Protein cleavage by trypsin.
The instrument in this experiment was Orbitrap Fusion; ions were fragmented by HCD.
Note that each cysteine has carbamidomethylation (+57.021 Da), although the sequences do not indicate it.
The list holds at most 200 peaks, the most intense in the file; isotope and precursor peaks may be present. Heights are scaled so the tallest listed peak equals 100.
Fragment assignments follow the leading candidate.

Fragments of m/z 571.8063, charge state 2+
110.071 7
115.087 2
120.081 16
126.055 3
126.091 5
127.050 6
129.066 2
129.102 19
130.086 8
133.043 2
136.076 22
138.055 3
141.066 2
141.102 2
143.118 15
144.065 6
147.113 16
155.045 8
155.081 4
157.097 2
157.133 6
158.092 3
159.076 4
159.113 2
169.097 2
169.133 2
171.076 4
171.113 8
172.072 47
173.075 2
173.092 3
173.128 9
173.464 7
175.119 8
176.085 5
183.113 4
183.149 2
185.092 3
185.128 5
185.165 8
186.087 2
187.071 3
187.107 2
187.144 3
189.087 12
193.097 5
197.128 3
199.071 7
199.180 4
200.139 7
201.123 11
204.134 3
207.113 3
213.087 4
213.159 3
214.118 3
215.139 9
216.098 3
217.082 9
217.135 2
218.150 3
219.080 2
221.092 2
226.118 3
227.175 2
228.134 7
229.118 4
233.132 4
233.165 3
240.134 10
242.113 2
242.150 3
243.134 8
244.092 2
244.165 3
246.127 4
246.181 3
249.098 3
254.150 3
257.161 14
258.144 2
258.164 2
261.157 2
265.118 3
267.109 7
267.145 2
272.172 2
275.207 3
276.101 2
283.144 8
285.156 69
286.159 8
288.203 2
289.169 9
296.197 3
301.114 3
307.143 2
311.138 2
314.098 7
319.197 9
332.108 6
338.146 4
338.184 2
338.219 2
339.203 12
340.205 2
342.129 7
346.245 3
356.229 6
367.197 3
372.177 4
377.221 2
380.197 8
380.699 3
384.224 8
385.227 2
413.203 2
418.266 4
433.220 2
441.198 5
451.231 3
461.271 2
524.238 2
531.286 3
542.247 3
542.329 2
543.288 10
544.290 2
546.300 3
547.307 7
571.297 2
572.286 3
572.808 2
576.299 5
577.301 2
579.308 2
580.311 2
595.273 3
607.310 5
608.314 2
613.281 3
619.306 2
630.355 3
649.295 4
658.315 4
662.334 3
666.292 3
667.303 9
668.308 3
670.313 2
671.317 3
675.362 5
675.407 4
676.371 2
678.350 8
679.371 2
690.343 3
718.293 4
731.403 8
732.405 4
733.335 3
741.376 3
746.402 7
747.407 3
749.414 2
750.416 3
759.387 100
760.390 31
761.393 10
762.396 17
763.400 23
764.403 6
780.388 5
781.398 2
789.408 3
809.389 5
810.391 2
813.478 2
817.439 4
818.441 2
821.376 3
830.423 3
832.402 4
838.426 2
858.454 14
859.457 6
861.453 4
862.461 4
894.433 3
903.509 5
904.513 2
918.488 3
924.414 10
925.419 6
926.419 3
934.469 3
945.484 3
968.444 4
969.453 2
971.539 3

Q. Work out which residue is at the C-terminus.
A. Lysine, K.

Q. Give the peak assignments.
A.
- y1 +K, 147.113
- y2 +A, 218.150
- y3 +T, 319.197
- y4 +V, 418.266
- y5 +E, 547.307
- y6 +D, 662.334
- y7 +P, 759.387
- y7^2, 380.197
- y8 +V, 858.454
- y9 +L, 971.539
- b2 +GN, 172.072
- b3 +L, 285.156
- b4 +V, 384.224
- y1-H2O, 129.102
- y1-NH3, 130.086
- y2-H2O, 200.139
- y2-NH3, 201.123
- y7-H2O, 741.376
- b2-NH3, 155.045
- b3-H2O, 267.145
- b4-NH3, 367.197
- a3, 257.161
- a4, 356.229
- int. PDE, 342.129
- int. VPDE, 441.198
- int. PDEVT, 542.247
- int. PDEVTA, 613.281
- b2 M+1, 173.075
- a3 M+1, 258.164
- b3 M+1, 286.159
- y7^2 M+1, 380.699
- b4 M+1, 385.227
- y7 M+1, 760.390
- y7 M+2, 761.393
- y8 M+1, 859.457

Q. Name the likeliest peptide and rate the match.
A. GNLVPDEVTAK (firm)
Probably co-isolated: DTDMATEMVK [z=2] - b2 217.082, y2 246.181, b3 332.108, y3 377.221, y5 607.310, y6 678.350, y7 809.389, y8 924.414